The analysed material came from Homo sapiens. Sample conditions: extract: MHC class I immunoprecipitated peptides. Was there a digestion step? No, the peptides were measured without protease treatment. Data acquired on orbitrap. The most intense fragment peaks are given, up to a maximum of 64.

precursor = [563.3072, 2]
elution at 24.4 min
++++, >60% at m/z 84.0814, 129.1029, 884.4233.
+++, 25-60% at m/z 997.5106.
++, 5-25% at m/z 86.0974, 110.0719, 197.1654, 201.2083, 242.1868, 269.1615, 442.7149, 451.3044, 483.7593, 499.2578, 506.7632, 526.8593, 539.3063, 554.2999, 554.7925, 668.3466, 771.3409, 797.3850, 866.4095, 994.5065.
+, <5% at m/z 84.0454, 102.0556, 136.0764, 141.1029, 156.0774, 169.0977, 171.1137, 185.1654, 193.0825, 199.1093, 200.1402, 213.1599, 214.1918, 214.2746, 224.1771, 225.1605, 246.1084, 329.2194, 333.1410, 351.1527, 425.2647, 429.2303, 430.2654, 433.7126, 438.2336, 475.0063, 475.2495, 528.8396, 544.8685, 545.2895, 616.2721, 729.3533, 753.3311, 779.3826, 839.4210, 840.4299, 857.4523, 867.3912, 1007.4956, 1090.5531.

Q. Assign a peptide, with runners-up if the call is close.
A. KLSEENRHL (99%)

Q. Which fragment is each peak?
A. y7 at 884.4233, imm. K-NH3 at 84.0814, y8 at 997.5106, b8 at 994.5065, y4 at 539.3063, precursor-NH3²⁺ at 554.7925, y6 at 797.3850, y5 at 668.3466, imm. L/I at 86.0974, precursor-H2O²⁺ at 554.2999, imm. H at 110.0719, y2 at 269.1615, b2 at 242.1868, y7²⁺ at 442.7149, y8²⁺ at 499.2578, y7-H2O at 866.4095, y7-NH3 at 867.3912, b2-H2O at 224.1771, b7 at 857.4523, b2-NH3 at 225.1605, imm. E-H2O at 84.0454, b7-NH3 at 840.4299, y3 at 425.2647, imm. E at 102.0556, y7-H2O²⁺ at 433.7126, a2 at 214.1918, y6-H2O at 779.3826, b7²⁺ at 429.2303, b3 at 329.2194

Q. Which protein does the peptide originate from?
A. Vesicle-associated membrane protein-associated protein A (VAPA, Q9P0L0), residues 188 to 196.

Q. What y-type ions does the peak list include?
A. y2, y3, y4, y5, y6, y7 and y8.

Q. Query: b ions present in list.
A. b2, b3, b7 and b8.